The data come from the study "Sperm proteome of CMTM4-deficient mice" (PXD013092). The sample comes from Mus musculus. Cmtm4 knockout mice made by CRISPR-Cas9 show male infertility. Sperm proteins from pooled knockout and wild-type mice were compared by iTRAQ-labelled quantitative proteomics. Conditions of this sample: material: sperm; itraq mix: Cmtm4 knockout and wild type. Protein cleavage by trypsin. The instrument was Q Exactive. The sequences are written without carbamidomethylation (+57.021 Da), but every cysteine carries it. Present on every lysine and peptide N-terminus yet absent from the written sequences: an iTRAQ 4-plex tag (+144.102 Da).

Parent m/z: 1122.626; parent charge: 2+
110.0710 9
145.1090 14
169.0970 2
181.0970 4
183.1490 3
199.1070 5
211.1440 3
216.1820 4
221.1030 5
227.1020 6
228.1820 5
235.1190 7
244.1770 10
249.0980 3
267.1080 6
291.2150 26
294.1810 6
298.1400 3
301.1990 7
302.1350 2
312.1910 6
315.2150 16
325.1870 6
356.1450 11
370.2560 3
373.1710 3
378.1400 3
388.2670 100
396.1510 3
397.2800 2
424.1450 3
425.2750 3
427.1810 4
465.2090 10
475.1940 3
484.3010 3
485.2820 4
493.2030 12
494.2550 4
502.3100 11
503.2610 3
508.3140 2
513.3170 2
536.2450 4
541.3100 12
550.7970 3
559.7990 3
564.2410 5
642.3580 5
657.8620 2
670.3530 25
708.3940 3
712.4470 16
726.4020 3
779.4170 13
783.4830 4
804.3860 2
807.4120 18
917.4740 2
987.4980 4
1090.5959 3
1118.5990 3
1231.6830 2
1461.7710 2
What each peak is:
291.2150,y1 +K
388.2670,y2 +P
502.3100,y3 +N
712.4470,y5 +PL
783.4830,y6 +A
244.1770,b1 +V
315.2150,b2 +A
541.3100,b4 +PE
670.3530,b5 +E
807.4120,b6 +H
1118.5990,b9 +PTL
559.7990,b9^2+
1231.6830,b10 +L
1461.7710,b12 +TE
370.2560,y2-18
484.3010,y3-18
485.2820,y3-17
987.4980,b8-18
550.7970,b9-18^2+
657.8620,b11-18^2+
216.1820,a1
513.3170,a4
642.3580,a5
779.4170,a6
1090.5959,a9
169.0970,AP internal
181.0970,PT-18 internal
183.1490,PL-28 internal
199.1070,PT internal
211.1440,PL internal
227.1020,PE internal
235.1190,HP internal
249.0980,EH-18 internal
267.1080,EH internal
294.1810,PTL-18 internal
298.1400,APE internal
302.1350,TEA internal
312.1910,PTL internal
325.1870,PLN internal
356.1450,PEE internal
378.1400,EEH-18 internal
396.1510,EEH internal
425.2750,PTLL internal
427.1810,APEE internal
465.2090,EHPT internal
493.2030,PEEH internal
110.0710,imm. H
145.1090,intact tag
Best hit: VAPEEHPTLLTEAPLNPK
Confidence in the match: confident, 99%
Molecular formula: C96[13C]6H166N24[15N]2O30 | Theoretical neutral mass: 2243.2405 Da | Explained intensity: 88% | Bonds covered: 12 of 17 | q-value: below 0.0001